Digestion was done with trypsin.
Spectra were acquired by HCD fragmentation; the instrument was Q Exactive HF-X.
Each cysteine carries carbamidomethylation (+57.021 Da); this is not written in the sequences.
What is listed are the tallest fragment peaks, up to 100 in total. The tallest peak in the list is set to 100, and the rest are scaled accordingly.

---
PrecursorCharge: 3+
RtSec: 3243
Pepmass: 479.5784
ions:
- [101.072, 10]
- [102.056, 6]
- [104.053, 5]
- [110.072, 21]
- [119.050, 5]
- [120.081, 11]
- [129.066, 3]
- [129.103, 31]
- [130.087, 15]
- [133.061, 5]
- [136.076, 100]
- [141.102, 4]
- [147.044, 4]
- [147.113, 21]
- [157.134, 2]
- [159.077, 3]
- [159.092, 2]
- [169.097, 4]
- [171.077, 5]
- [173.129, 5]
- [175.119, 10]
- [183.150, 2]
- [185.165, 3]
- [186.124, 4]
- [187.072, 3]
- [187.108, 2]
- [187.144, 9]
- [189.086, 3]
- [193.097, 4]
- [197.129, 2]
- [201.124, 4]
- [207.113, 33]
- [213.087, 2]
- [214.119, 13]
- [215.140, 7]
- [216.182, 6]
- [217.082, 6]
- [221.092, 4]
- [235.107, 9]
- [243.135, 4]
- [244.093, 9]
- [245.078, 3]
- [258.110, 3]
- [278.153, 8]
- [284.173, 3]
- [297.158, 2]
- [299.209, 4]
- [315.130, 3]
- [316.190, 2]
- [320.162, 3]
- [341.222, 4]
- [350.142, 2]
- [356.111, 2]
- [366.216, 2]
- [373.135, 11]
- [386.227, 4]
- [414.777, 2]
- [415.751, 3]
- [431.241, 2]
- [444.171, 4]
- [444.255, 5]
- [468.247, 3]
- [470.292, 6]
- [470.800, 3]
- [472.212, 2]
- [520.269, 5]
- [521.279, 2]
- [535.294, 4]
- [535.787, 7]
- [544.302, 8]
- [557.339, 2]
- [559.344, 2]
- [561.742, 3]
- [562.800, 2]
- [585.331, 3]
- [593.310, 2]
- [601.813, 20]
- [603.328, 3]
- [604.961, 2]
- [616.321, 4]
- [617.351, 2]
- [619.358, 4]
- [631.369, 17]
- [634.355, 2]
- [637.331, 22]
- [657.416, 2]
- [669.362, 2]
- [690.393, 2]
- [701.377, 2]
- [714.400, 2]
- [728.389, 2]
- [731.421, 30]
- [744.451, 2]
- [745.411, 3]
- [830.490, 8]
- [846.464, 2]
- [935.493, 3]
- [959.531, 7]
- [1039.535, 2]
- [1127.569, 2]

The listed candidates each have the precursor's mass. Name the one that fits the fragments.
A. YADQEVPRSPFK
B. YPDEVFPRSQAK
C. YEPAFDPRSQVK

Answer: A

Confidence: 99%
Annotated peaks: imm. Q 101.072 | imm. E 102.056 | imm. F 120.081 | y1-H2O+ 129.103 | y1-NH3+ 130.087 | imm. Y 136.076 | y1+ 147.113 | int(AD-CO) 159.077 | int(AD) 187.072 | int(VP) 197.129 | a2+ 207.113 | b2+ 235.107 | int(DQ) 244.093 | int(QE) 258.110 | int(ADQ) 315.130 | b3+ 350.142 | y6++ 366.216 | int(DQE) 373.135 | y7++ 415.751 | int(ADQE) 444.171 | y9-H2O++ 535.294 | y9-NH3++ 535.787 | y9++ 544.302 | y10-NH3++ 593.310 | y10++ 601.813 | y5-NH3+ 617.351 | y5+ 634.355 | y11++ 637.331 | y6-NH3+ 714.400 | y6+ 731.421 | y7+ 830.490 | y8+ 959.531